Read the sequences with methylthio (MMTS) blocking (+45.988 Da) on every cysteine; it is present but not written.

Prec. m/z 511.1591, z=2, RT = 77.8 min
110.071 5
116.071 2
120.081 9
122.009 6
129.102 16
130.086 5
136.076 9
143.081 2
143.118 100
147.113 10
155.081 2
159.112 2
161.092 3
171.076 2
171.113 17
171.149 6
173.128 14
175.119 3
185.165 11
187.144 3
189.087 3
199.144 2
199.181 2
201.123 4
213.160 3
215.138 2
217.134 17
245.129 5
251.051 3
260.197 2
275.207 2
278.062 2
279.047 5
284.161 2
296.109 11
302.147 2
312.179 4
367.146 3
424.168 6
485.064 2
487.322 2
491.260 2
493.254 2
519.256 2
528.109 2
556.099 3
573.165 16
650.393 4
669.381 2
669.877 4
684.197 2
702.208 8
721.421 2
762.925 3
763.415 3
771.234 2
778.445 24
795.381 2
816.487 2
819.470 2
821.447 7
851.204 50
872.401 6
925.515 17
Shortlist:
1) GICECGACK	very strong, 99%
Mods: only the fixed ones | Elemental formula: C36H64N10O12S6 | Theoretical neutral mass: 1020.3029 Da | Share of listed intensity explained: 54% | Bond coverage: 7 of 8 | Neutral mass: 1020.304 Da
Fragment annotation:
110.071 5 ?
116.071 2 ?
120.081 9 ?
122.009 6 ?
129.102 16 y1-H2O
130.086 5 y1-NH3
136.076 9 ?
143.081 2 ?
143.118 100 a2
147.113 10 y1
155.081 2 ?
159.112 2 ?
161.092 3 ?
171.076 2 ?
171.113 17 b2
171.149 6 ?
173.128 14 ?
175.119 3 ?
185.165 11 ?
187.144 3 ?
189.087 3 ?
199.144 2 ?
199.181 2 ?
201.123 4 ?
213.160 3 ?
215.138 2 ?
217.134 17 ?
245.129 5 ?
251.051 3 internal CE-CO
260.197 2 ?
275.207 2 ?
278.062 2 internal CGA
279.047 5 internal CE
284.161 2 ?
296.109 11 y2
302.147 2 ?
312.179 4 ?
367.146 3 y3
424.168 6 y4
485.064 2 internal CECG
487.322 2 ?
491.260 2 ?
493.254 2 ?
519.256 2 ?
528.109 2 ?
556.099 3 ?
573.165 16 y5
650.393 4 ?
669.381 2 ?
669.877 4 ?
684.197 2 y6-H2O
702.208 8 y6
721.421 2 ?
762.925 3 ?
763.415 3 ?
771.234 2 ?
778.445 24 ?
795.381 2 ?
816.487 2 ?
819.470 2 ?
821.447 7 ?
851.204 50 y7
872.401 6 ?
925.515 17 ?

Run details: The material is from Rattus norvegicus. Conditions of this sample: strain: BXH6 recombinant inbred; material: liver; genotype: Tuft1 nonsense mutant. Proteins were subjected to digestion with trypsin. Note that the data were acquired on Orbitrap Exploris 480 with HCD fragmentation.